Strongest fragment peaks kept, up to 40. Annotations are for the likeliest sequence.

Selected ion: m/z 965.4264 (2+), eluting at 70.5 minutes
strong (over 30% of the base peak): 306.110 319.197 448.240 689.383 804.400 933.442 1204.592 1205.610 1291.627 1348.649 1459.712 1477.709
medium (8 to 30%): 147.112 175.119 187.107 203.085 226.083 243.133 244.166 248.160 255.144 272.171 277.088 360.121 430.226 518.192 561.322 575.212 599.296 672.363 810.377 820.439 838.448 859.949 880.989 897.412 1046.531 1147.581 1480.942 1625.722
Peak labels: y1 +K at 147.112; y2 +T at 248.160; y3 +A at 319.197; y4 +E at 448.240; y5 +L at 561.322; y6 +Q at 689.383; y7 +D at 804.400; y8 +E at 933.442; y9 +L at 1046.531; y10 +T at 1147.581; y11 +G at 1204.592; y12 +S at 1291.627; y13 +G at 1348.649; y14 +E at 1477.709; b3 +SAM[Oxidation] at 306.110; y4-18 at 430.226; y6-17 at 672.363; y14-18 at 1459.712; b5-64 at 518.192; b6-64 at 575.212; internal-LE at 243.133
Assignment: SAM[Oxidation]M[Oxidation]EGSGTLEDQLEATK
Estimated confidence: 99%
Mods: oxidation on M3 and oxidation on M4 | Calculated monoisotopic mass: 1928.8343 Da | Precursor error: +2.0 ppm | Backbone bonds with an ion: 15 of 17 | From protein: SPTA (MEDL_68699, A0A8S3VPR9) | Residues: 275-292 | Taxon: Mytilus edulis | Neutral mass: 1928.838 Da | Order taken from the database: S1-M3

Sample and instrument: The analysed material came from Mytilus edulis. Recorded for this sample: material: digestive gland mitochondria; extract: phosphoprotein enrichment; treatment: hypoxia-reoxygenation (10 min anoxia, 15 min reoxygenation). For digestion, trypsin was used. Instrument: Q Exactive.